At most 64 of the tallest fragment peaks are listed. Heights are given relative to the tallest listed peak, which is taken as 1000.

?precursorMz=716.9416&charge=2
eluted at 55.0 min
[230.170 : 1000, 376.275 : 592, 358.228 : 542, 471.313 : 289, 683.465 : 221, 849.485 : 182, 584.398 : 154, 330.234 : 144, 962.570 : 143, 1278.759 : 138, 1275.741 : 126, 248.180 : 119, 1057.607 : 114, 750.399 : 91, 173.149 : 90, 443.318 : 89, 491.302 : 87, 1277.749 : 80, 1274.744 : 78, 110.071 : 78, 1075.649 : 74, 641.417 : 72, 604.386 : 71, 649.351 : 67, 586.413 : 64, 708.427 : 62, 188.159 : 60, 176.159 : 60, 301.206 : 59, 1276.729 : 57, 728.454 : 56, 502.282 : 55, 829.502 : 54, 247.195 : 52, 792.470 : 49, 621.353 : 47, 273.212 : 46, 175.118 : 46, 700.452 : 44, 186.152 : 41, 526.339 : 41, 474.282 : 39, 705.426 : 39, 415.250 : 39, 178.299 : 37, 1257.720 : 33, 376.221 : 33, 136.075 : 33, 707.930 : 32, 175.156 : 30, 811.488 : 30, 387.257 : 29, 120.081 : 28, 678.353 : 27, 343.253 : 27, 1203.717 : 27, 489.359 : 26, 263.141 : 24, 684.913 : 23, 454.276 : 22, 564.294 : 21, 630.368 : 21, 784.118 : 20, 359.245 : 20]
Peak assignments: [(376.275, "y1"), (491.302, "y2"), (604.386, "y3"), (792.470, "y5"), (849.485, "y6"), (962.570, "y7"), (1075.649, "y8"), (358.228, "b1"), (471.313, "b2"), (584.398, "b3"), (641.417, "b4"), (728.454, "b5"), (829.502, "b6"), (1057.607, "b8"), (359.245, "y1-NH3"), (811.488, "b6-H2O"), (330.234, "a1"), (443.318, "a2"), (700.452, "a5"), (707.930, "p-H2O²⁺"), (708.427, "p-NH3²⁺"), (230.170, "tag ion")]
Best candidate: [TMT6plex]-QILGSTIDK[TMT6plex] - 99%
Mods: a TMT 6/10/11-plex tag on the N-terminus and a TMT 6/10/11-plex tag on K9
Elemental formula: C58[13C]8H115N13[15N]2O19
Monoisotopic mass: 1431.8703 Da
Backbone bonds with an ion: 8 of 8
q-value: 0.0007
Species: Mus musculus
Precursor neutral mass: 1431.869 Da

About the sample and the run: Species listed for the study: Homo sapiens and Mus musculus. Experimental condition: method: TMT isobaric labelling, high pH reversed-phase fractionation, nanoLC-MS/MS DDA; fraction: fraction 3. Enzymatic digestion was performed using trypsin. Method used for fragmentation: HCD.